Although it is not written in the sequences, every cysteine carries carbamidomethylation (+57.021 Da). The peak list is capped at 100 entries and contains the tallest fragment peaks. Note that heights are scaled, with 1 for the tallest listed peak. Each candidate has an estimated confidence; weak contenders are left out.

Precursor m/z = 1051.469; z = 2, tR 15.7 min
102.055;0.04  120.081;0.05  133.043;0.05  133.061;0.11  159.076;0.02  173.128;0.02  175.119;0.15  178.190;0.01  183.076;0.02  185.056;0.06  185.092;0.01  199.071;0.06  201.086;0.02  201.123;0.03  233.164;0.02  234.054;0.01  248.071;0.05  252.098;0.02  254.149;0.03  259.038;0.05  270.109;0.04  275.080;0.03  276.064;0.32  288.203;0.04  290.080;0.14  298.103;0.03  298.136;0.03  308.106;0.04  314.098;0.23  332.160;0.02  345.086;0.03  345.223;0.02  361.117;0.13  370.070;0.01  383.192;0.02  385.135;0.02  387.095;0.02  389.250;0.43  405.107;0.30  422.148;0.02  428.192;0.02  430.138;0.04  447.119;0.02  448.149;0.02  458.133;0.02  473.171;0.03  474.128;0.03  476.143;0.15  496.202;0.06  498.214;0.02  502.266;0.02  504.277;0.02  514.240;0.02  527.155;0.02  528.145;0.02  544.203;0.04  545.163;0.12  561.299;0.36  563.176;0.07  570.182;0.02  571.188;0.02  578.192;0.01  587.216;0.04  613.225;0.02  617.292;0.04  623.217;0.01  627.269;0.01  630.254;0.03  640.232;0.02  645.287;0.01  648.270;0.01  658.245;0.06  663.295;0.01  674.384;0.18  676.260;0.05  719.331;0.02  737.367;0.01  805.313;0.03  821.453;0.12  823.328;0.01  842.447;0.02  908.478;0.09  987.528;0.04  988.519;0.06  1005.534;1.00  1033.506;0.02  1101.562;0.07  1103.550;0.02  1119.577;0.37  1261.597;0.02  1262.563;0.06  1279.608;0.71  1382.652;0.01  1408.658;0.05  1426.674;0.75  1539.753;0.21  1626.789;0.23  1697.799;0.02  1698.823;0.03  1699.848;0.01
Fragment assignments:
ion	m/z
y1 +R	175.119
y2 +L	288.203
y3 +T	389.250
y4 +D	504.277
y5 +G	561.299
y6 +I	674.384
y7 +F	821.453
y8 +S	908.478
y9 +P	1005.534
y10 +N	1119.577
y11 +C	1279.608
y12 +F	1426.674
y13 +L	1539.753
y14 +S	1626.789
b2 +DC	276.064
b3 +E	405.107
b4 +A	476.143
b5 +S	563.176
b6 +L	676.260
b7 +F	823.328
y9-18	987.528
y10-18	1101.562
y11-18	1261.597
y12-18	1408.658
b3-18	387.095
b4-18	458.133
b5-18	545.163
b6-18	658.245
b7-18	805.313
a2	248.071
a4	448.149
int AS	159.076
int SL-28	173.128
int EA-18	183.076
int PS	185.092
int EA	201.086
int SL	201.123
int CN	275.080
int CE	290.080
int FC	308.106
int PSF	332.160
int CEA	361.117
int FCN	422.148
int PSFIG	502.266
int PSFIGD	617.292
imm(E)	102.055
imm(F)	120.081
imm(C(cam))	133.043
Best match: DCEASLFCNPSFIGDTLR, probability 0.99
Mods: only the fixed ones; Elemental formula: C89H136N24O31S2; Theoretical neutral mass: 2100.9245 Da; Bonds covered: 16 of 17; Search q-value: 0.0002; Residues the ladder does not order: D1-C2

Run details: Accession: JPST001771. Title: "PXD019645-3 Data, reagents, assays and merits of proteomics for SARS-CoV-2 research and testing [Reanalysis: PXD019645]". Recorded for this sample: material: cells. Digested with trypsin. Instrument for these spectra: Orbitrap Fusion Lumos.